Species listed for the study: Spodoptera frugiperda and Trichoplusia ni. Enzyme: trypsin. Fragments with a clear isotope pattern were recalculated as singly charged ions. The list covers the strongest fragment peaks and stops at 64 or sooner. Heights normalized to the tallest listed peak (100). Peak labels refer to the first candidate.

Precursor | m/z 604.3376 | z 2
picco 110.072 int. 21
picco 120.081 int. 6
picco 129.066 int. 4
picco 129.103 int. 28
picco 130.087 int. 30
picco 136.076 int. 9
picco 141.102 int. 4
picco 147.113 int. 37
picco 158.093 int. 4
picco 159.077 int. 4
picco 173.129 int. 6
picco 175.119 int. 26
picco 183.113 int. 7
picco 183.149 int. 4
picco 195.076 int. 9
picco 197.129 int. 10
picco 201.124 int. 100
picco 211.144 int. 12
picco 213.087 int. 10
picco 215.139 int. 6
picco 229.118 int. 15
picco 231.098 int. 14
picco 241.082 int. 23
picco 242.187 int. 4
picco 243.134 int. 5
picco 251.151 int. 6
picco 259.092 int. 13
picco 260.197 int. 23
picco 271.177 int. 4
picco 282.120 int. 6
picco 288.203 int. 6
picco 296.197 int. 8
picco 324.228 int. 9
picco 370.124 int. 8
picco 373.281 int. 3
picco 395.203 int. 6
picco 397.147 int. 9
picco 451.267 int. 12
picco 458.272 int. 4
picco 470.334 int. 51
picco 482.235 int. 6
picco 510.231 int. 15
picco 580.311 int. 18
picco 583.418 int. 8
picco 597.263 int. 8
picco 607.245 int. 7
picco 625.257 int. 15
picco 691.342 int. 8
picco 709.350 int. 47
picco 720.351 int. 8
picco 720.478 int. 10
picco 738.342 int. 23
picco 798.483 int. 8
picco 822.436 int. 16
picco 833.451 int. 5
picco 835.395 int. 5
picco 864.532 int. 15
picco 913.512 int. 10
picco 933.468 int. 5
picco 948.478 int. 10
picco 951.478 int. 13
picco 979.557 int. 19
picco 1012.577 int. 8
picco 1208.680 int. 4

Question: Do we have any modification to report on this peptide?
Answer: Modifications to report: none.

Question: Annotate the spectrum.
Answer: {"147.113": "y1", "260.197": "y2", "373.281": "y3", "470.334": "y4", "583.418": "y5", "720.478": "y6", "864.532": "y8", "979.557": "y9", "229.118": "b2", "625.257": "b6", "738.342": "b7", "835.395": "b8", "948.478": "b9", "129.103": "y1-H2O", "130.087": "y1-NH3", "242.187": "y2-H2O", "607.245": "b6-H2O", "201.124": "a2", "597.263": "a6", "183.149": "int. LP-CO", "211.144": "int. LP", "251.151": "int. HL", "282.120": "int. GSH", "324.228": "int. LPL", "395.203": "int. GSHL", "397.147": "int. DGSH", "110.072": "H immonium"}

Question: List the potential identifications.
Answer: DLDGSHLPLLK (confidence 99%)